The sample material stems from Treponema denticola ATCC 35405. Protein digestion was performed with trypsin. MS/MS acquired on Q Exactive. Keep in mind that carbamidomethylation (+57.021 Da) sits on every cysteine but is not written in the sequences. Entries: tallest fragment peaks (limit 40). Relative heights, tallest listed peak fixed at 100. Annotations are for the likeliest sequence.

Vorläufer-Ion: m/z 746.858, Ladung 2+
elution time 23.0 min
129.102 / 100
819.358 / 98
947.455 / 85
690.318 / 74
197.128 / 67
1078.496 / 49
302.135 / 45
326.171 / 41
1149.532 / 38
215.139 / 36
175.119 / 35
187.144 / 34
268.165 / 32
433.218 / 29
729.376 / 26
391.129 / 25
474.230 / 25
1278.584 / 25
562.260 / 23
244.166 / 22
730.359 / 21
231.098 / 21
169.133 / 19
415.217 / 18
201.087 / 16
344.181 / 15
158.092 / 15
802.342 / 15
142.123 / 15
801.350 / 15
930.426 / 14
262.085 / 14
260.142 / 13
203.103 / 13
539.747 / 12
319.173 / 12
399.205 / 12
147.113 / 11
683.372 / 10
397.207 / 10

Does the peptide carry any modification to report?
Nope.

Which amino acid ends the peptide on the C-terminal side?
It is arginine (R).

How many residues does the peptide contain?
A total of 13 residues.

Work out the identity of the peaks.
819.36 y7
947.46 y8
690.32 y6
197.13 b2-H2O
1078.50 y9
302.14 internal-TEA
326.17 b3-H2O
1149.53 y10
215.14 b2
175.12 y1
187.14 a2
433.22 y4
474.23 y8 2+
1278.58 y11
562.26 y5
231.10 internal-TE
415.22 b4
201.09 internal-EA
344.18 b3
158.09 y1-NH3
802.34 y7-NH3
801.35 y7-H2O
930.43 y8-NH3
260.14 internal-MK
203.10 internal-TE-CO
539.75 y9 2+
319.17 y3
397.21 b4-H2O

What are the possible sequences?
LTEAMKEQENGSR
P(correct): 99%
Not ruled out: none found